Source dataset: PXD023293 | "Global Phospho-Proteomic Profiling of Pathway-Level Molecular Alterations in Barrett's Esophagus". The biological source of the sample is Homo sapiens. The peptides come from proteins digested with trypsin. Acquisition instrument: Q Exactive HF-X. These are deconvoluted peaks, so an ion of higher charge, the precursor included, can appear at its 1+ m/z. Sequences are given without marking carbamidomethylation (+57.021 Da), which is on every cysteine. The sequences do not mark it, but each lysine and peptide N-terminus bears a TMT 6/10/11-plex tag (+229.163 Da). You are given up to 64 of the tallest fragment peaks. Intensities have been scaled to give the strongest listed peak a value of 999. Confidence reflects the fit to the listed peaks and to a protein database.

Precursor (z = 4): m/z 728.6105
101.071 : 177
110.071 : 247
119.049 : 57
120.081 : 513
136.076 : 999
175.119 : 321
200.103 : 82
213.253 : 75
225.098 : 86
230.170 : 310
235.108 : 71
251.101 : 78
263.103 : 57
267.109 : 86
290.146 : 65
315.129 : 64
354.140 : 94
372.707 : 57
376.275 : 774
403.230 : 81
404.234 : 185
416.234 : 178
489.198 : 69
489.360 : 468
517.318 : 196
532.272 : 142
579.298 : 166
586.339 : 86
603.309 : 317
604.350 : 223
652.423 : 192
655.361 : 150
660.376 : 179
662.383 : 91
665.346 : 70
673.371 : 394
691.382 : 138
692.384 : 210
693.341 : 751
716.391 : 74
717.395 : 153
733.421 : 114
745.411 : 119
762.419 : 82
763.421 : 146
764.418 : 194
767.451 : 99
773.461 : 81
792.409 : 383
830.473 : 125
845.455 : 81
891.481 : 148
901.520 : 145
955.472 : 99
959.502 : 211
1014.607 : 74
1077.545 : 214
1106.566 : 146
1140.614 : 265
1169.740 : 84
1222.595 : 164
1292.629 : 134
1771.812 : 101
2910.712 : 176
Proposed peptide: GEYNVYSTFQSHEPEFDYLK
Confidence: high
Alternatives: n/a
Molecular formula: C129[13C]8H193N27[15N]2O41 | Error: +0.4 ppm | Intensity explained: 54% | Bonds covered: 10 of 19 | Observed mass: 2910.413 Da | Order not shown by the fragments: G1-E2, S7-E13, P14-F16
Peak assignments: 376.275 = y1, 489.360 = y2, 652.423 = y3, 767.451 = y4, 1140.614 = y7, 416.234 = b2, 579.298 = b3, 693.341 = b4, 792.409 = b5, 955.472 = b6, 1771.812 = b13, 665.346 = a4, 764.418 = a5, 225.098 = SH internal, 235.108 = FD-28 internal, 251.101 = YS internal, 263.103 = FD internal, 267.109 = HE internal, 354.140 = SHE internal, 489.198 = PEFD internal, 101.071 = immonium Q, 110.071 = immonium H, 120.081 = immonium F, 136.076 = immonium Y, 230.170 = tag ion